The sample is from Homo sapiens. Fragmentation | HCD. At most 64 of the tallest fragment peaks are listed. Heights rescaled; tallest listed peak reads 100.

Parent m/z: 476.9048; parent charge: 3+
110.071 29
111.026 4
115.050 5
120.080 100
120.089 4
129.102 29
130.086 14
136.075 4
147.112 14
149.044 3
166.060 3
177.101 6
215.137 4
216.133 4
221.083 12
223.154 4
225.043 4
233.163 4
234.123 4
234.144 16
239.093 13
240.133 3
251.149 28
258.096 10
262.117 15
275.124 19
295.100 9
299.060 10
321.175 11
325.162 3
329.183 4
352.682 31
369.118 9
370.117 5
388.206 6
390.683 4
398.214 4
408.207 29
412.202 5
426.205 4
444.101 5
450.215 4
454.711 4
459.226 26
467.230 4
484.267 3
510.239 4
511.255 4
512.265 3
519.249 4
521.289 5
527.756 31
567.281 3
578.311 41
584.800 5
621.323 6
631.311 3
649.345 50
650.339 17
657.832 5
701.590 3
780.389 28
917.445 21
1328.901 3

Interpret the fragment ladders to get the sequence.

The 3+ precursor ion, m/z 476.9048, has neutral mass 1427.693 Da.

y series, read from the C-terminus, beginning at water plus a proton (19.018):
y1 147.112: +128.094 = K
y2 234.144: +87.032 = S
y3 321.175: +87.031 = S
y4 408.207: +87.032 = S
y5 521.289: +113.082 = L/I
y6 578.311: +57.022 = G
y7 649.345: +71.034 = A
y8 780.389: +131.044 = M
y9 917.445: +137.056 = H
From the final y ion to the full peptide (MH+): 511.25 = unidentified residues

b fragments, read from the N-terminus, starting with one proton (1.007):
b ion 115.050: +114.043 = a mass that would fit N, or G + G
b ion 262.117: +147.067 = F

Given the precursor mass, the b ion at 262.117 and the y ion at 917.445 break bonds that are 250.15 apart: a gap that may be H + L/I (this step gives no order)

These steps get as far as <114.043>F<250.15>HMAGLSSSK, leaving the gaps open. Each L may be isoleucine.

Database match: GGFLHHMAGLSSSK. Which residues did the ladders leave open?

Gap 114.043 -> GG (114.043)
Gap 250.15 -> LH (250.143)
The whole peptide comes to 1427.698 Da, against 1427.693 measured.

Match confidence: 0.99
Peak labels:
  120.080 Imm-F
  649.345 y7
  578.311 y6
  527.756 y10 2+
  408.207 y4
  110.071 Imm-H
  129.102 y1-H2O
  780.389 y8
  251.149 internal LH
  459.226 y9 2+
  917.445 y9
  275.124 internal HH
  234.144 y2
  262.117 b3
  147.112 y1
  130.086 y1-NH3
  321.175 y3
  388.206 internal LHH
  657.832 y12 2+
  521.289 y5
  115.050 b2
  519.249 internal LHHM
  234.123 a3
  511.255 b10 2+
  454.711 b9 2+
  216.133 y2-H2O
  398.214 internal FLH
  223.154 internal LH-CO
  426.205 b8 2+
  390.683 b7 2+
  329.183 internal AGLS
  325.162 b6 2+
  631.311 b6-H2O